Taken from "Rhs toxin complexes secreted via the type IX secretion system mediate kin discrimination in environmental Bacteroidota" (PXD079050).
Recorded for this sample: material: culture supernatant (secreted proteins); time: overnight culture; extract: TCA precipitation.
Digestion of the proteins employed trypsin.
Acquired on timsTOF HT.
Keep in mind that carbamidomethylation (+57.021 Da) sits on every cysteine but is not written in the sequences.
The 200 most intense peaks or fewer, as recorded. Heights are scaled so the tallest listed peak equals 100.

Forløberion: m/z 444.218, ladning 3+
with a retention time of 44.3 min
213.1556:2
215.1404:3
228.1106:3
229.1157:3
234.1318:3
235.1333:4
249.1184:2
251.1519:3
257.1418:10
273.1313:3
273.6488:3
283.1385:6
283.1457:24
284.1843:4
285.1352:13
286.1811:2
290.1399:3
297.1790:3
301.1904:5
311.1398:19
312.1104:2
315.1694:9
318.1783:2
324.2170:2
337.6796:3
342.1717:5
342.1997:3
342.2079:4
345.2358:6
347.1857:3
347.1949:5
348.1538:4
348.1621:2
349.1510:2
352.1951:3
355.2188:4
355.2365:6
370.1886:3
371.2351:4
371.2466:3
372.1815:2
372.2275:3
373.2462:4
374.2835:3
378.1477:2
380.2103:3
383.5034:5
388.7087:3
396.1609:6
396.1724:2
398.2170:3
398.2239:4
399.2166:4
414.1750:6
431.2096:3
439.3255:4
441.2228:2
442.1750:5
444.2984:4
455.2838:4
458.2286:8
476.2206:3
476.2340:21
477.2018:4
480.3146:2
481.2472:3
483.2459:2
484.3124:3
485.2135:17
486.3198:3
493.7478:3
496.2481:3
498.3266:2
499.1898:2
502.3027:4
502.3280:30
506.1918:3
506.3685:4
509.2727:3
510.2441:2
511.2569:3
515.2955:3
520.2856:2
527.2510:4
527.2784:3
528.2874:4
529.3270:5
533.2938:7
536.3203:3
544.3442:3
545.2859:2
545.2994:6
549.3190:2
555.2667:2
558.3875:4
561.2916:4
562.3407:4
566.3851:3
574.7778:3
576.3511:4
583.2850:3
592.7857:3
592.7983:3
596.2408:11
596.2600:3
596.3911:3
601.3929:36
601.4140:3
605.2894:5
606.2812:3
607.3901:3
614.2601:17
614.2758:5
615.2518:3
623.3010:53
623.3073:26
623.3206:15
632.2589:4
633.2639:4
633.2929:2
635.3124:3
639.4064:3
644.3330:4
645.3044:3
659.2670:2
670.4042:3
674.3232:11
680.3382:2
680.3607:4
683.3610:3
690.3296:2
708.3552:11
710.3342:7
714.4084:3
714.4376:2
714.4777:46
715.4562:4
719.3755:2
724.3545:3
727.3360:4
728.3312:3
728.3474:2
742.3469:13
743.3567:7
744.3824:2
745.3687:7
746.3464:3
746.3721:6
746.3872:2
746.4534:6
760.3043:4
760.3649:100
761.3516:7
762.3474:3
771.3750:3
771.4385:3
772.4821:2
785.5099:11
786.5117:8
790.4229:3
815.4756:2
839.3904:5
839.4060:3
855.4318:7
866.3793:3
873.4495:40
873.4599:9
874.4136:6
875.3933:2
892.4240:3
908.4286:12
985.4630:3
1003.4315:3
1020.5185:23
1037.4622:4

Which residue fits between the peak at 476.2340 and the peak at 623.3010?
The gap amounts to 147.0670; the matching residue is phenylalanine (F) at residue mass 147.0684.

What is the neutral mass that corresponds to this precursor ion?
The calculation (m/z − 1.00728) × 3 returns 1329.632 Da.

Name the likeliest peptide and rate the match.
FYFIHFEAEK
Reliability: strong

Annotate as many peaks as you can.
| m/z | ion |
|---|---|
| 283.1457 | a2 |
| 311.1398 | b2 |
| 347.1949 | y3 |
| 348.1538 | internal FEA |
| 398.2170 | internal FIH |
| 458.2286 | y4-H2O |
| 476.2340 | y4 |
| 477.2018 | internal FEAE |
| 485.2135 | internal HFEA |
| 545.2859 | internal FIHF |
| 583.2850 | y9-H2O++ |
| 592.7857 | b9++ |
| 605.2894 | y5-H2O |
| 606.2812 | y5-NH3 |
| 623.3010 | y5 |
| 680.3607 | a5 |
| 690.3296 | b5-H2O |
| 708.3552 | b5 |
| 742.3469 | y6-H2O |
| 743.3567 | y6-H2O iso1 |
| 760.3649 | y6 |
| 855.4318 | b6 |
| 873.4495 | y7 |
| 1020.5185 | y8 |

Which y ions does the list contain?
y3, y4, y5, y6, y7 and y8.

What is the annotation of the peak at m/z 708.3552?
m/z 708.3552 = b5; the first 5 residues (FYFIH), charge 1+.

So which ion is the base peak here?
The peak at m/z 760.3649 comes from y6, that is, the last 6 residues (HFEAEK), charge 1+.